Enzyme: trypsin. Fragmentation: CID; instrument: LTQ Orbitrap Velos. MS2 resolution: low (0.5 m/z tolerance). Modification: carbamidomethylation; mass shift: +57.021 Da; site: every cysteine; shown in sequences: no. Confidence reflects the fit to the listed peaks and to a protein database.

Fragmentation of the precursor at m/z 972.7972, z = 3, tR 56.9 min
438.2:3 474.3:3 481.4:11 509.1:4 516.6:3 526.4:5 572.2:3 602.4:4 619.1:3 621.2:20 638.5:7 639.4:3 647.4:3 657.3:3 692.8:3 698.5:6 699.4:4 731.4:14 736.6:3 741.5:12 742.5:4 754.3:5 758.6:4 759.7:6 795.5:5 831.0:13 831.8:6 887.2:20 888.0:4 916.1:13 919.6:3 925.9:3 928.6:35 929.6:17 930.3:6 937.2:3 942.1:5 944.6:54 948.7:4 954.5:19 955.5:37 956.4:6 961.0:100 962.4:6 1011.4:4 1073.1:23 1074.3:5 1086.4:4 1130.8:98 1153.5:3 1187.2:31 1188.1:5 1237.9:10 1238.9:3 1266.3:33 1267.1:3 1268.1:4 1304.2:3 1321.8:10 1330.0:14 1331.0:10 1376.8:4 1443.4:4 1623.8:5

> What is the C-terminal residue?
Lysine, i.e. K.

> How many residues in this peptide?
A total of 26 residues.

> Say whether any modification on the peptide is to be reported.
Modifications to report: none.

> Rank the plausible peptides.
EQQGTIDWAGGLAQWDQAPFAAHYQK, 99%

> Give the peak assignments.
ion	m/z
y3	438.2
y8^2+	481.4
y11^2+	638.5
b6	657.3
y12^2+	731.4
y13^2+	795.5
y14^2+	831.0
y24^3+ or y15^2+	887.2
y16^2+	916.1
y17^2+	944.6
y19^2+	1073.1
b10	1086.4
y20^2+	1130.8
y21^2+	1187.2
y22^2+	1237.9
y23^2+	1266.3
b24^2+	1321.8
y24^2+	1330.0
b15-H2O	1623.8

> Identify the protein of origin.
Crh-like protein (BN1723_006594, A0A0G4NFV7), residues 224 to 249 (shared; other genes: 3).

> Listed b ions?
b6, b10 and b24.

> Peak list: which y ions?
y3, y8, y11, y12, y13, y14, y16, y17, y19, y20, y21, y22, y23 and y24.

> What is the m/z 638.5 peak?
The peak at m/z 638.5 is y11^2+: the last 11 residues (DQAPFAAHYQK), charge 2+.